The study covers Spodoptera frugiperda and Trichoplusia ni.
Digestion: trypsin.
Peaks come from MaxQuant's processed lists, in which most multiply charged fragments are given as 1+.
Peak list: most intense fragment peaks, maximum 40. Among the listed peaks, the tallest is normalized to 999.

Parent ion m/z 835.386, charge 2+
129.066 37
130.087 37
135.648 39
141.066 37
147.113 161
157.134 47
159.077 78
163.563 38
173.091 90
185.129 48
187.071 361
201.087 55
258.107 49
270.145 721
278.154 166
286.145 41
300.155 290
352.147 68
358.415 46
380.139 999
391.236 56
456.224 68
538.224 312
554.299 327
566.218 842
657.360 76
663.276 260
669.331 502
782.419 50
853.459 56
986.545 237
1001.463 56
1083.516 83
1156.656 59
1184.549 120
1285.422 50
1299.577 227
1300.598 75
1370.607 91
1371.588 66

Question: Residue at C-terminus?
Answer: Lysine, written K.

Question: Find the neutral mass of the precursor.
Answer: First m/z − 1.00728, then × 2: 1668.757 Da.

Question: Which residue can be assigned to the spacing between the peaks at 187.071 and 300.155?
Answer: A difference of 113.084 is observed; it matches leucine or isoleucine (L/I), residue mass 113.084.

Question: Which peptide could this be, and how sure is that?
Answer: GELADTDDALN(deam)YLMK (99%)

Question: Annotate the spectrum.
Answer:
147.11: y1
278.15: y2
391.24: y3
554.30: y4
669.33: y5
782.42: y6
1184.55: y10
1299.58: y11
1370.61: y12
187.07: b2
300.16: b3
130.09: y1-NH3
159.08: a2